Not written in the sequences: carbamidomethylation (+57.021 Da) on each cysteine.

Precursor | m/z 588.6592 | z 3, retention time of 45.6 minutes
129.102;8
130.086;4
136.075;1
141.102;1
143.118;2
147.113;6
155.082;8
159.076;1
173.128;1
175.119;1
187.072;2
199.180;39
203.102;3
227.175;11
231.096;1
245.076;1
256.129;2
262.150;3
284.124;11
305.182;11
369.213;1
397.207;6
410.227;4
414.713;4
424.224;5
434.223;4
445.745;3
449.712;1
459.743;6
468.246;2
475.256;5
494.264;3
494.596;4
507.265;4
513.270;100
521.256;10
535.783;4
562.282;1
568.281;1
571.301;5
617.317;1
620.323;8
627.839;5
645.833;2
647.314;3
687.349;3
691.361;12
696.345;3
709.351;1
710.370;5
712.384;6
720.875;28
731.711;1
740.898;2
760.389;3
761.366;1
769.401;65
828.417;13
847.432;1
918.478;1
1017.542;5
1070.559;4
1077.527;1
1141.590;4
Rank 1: LLPGELAK(gg)HAVSEGTK
Reliability: 0.99
Other possibilities: none in contention
Elemental formula: C77H130N22O25
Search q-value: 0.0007
Measured neutral mass: 1762.956 Da
Stretches of unproven order: G4-E5, G14-T15
What each peak is: 513.27: y14+++; 769.40: y14++; 199.18: a2; 720.88: y13++; 828.42: y8; 691.36: y7; 305.18: y3; 227.18: b2; 284.12: int(PGE); 521.26: y5; 620.32: y6; 155.08: int(PG); 129.10: y1-H2O; 147.11: y1; 397.21: int(LPGE); 571.30: y10++; 627.84: y11++; 1141.59: y10; 434.22: y4; 414.71: y8++; 1070.56: y9; 130.09: y1-NH3; 535.78: y9++; 760.39: y14-H2O++; 187.07: int(GE); 468.25: int(PGELA); 159.08: int(GT)

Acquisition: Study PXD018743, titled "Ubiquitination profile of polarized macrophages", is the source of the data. Source species: Mus musculus. Experimental condition: material: macrophages; treatment: vehicle (PBS); extract: K-ε-GG ubiquitin remnant peptide enrichment. Proteins were proteolysed with trypsin. Run on Q Exactive, fragmented with HCD.